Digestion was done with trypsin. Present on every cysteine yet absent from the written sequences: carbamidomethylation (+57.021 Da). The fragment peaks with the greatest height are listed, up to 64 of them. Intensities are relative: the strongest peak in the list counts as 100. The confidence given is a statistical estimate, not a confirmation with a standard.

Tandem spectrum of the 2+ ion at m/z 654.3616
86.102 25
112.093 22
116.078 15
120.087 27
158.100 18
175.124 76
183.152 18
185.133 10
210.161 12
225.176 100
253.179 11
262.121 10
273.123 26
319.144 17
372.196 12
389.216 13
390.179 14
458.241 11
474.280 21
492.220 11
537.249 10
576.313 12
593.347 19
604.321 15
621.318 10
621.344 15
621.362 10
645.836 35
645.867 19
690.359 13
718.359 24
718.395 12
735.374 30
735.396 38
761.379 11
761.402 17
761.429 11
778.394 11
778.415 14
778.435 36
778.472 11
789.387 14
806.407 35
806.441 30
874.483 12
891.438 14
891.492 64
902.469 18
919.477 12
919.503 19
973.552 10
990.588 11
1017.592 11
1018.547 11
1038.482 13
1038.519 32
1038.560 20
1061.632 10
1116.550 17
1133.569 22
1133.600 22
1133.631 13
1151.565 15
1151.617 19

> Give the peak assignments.
175.124 is y1, 389.216 is y3, 891.492 is y8, 1038.519 is y9, 1151.617 is y10, 576.313 is y10 2+, 474.280 is b4, 621.344 is b5, 735.396 is b6, 806.441 is b7, 919.503 is b8, 1018.547 is b9, 1133.600 is b10, 273.123 is y2-NH3, 372.196 is y3-NH3, 604.321 is b5-NH3, 718.359 is b6-NH3, 789.387 is b7-NH3, 902.469 is b8-NH3, 1116.550 is b10-NH3, 593.347 is a5, 778.435 is a7, 990.588 is a9, 645.836 is precursor-NH3 2+, 262.121 is internal FN, 319.144 is internal GFN, 390.179 is internal GFNA

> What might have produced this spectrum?
#1 RIFGFNALVDR | near certain, 99%

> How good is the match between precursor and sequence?
Theoretical m/z 654.3646; mass error -4.6 ppm.

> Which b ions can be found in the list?
b4, b5, b6, b7, b8, b9 and b10.

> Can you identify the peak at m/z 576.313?
m/z 576.313 is due to y10 2+, that is, the last 10 residues (IFGFNALVDR), charge 2+.